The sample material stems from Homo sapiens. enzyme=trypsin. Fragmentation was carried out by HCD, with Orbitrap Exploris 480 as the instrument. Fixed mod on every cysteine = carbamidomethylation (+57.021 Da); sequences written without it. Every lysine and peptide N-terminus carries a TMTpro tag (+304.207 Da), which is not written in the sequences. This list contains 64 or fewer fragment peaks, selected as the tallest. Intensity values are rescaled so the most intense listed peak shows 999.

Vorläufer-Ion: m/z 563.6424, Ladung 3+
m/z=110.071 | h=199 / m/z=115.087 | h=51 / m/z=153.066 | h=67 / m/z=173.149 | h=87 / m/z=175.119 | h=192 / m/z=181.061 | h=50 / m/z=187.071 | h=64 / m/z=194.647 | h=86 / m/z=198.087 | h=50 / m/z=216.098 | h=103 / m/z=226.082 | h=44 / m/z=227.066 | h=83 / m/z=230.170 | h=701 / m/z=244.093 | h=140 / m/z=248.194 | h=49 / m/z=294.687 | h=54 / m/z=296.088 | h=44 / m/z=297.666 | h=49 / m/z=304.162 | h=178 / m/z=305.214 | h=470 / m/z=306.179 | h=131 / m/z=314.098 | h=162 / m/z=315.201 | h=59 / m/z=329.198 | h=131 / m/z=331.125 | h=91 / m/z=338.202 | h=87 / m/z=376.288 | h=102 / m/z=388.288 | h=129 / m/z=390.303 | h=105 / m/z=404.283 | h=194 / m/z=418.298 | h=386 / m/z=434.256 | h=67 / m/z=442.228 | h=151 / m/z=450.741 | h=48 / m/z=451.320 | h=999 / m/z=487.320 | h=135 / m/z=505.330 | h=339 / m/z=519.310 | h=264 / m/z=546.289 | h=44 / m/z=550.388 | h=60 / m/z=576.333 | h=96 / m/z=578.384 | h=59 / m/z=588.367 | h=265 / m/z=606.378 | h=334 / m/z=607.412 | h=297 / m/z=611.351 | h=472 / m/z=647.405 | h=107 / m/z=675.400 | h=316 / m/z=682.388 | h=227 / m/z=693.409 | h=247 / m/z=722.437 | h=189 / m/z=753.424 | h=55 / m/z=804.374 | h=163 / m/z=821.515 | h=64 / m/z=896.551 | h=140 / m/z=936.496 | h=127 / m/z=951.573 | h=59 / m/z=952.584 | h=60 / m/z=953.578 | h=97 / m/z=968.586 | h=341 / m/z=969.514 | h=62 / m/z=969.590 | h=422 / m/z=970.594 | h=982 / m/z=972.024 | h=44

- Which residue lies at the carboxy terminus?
  Lysine, written K.

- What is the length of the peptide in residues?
  Its length is 10 residues.

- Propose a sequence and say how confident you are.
    LSTSQDAACK (almost certain, 99%)

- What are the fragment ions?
  451.320: y(1) | 611.351: y(2) | 305.214: whole tag | 418.298: b(1) | 505.330: b(2) | 606.378: b(3) | 675.400: b(4)-H2O | 588.367: b(3)-H2O | 693.409: b(4) | 682.388: y(3) | 487.320: b(2)-H2O | 306.179: y(2)++ | 936.496: b(6) | 390.303: a(1) | 331.125: internal SQD | 578.384: a(3) | 753.424: y(4) | 297.666: y(2)-NH3++

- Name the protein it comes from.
  Serine/threonine-protein phosphatase 6 regulatory subunit 3 (PPP6R3, Q5H9R7), residues 822 to 831.

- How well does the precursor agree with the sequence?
  The computed m/z is 563.6426; the error is therefore -0.4 ppm.

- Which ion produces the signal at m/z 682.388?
  m/z 682.388 is y(3): the last 3 residues (ACK), charge 1+.

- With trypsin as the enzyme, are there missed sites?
  No.